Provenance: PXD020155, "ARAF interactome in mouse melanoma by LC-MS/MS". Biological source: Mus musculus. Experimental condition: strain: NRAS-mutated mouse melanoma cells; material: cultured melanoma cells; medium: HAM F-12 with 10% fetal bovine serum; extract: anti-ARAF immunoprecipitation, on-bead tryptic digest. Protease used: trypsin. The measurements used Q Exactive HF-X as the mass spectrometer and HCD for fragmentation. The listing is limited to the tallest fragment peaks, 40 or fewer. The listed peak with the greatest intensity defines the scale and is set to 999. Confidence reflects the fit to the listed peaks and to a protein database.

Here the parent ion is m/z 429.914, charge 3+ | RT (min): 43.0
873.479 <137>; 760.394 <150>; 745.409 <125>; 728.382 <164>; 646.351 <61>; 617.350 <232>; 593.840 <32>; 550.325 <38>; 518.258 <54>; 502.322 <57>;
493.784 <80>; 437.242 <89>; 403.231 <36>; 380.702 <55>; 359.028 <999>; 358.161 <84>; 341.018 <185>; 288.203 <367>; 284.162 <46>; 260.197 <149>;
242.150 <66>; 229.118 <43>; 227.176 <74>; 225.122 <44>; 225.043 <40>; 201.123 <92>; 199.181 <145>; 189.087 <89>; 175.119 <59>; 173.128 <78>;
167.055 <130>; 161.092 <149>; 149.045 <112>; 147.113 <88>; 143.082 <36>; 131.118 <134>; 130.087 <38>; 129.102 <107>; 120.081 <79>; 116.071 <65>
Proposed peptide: TSLILNKDDIR, high
Formula: C55H98N16O19 | Cleavages seen: 10 of 10 | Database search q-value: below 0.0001 | Measured neutral mass: 1286.720 Da
Fragment ions: a_2 161.092 | y_1 175.119 | b_2 189.087 | b_3-H2O 284.162 | y_2 288.203 | y_6 2+ 380.702 | y_3 403.231 | y_7 2+ 437.242 | y_8 2+ 493.784 | y_4 518.258 | y_9 2+ 550.325 | y_10 2+ 593.840 | y_5 646.351 | y_6 760.394 | y_7 873.479